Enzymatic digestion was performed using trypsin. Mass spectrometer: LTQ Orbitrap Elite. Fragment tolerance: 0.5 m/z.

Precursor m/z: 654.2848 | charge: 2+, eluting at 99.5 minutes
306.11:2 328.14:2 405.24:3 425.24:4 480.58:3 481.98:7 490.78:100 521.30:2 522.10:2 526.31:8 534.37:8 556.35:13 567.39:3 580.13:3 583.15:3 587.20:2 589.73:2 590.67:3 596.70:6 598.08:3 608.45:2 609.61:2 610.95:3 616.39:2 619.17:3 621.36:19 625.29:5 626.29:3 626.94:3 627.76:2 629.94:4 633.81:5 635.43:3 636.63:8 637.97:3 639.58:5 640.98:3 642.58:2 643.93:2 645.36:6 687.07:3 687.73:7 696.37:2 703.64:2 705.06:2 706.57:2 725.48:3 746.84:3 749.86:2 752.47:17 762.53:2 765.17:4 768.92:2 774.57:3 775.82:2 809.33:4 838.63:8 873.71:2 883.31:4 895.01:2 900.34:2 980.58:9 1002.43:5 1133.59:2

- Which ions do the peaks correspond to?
  306.11 -> y(2); 405.24 -> y(3); 534.37 -> y(4); 621.36 -> y(5); 752.47 -> y(6); 980.58 -> y(8); 490.78 -> y(8)++; 526.31 -> y(9)++; 425.24 -> b(4); 556.35 -> b(5); 1002.43 -> b(9); 1133.59 -> b(10); 645.36 -> precursor-H2O++

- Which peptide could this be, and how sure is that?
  {"C[Pyro-carbamidomethyl]LAPMMSEVMR": "90%"}

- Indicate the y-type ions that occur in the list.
  y2, y3, y4, y5, y6, y8 and y9.

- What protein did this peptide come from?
  Trifunctional enzyme subunit alpha, mitochondrial (Hadha, Q8BMS1), residues 550 to 560.

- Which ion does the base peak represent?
  At m/z 490.78: y(8)++, corresponding to the last 8 residues (PMMSEVMR), charge 2+.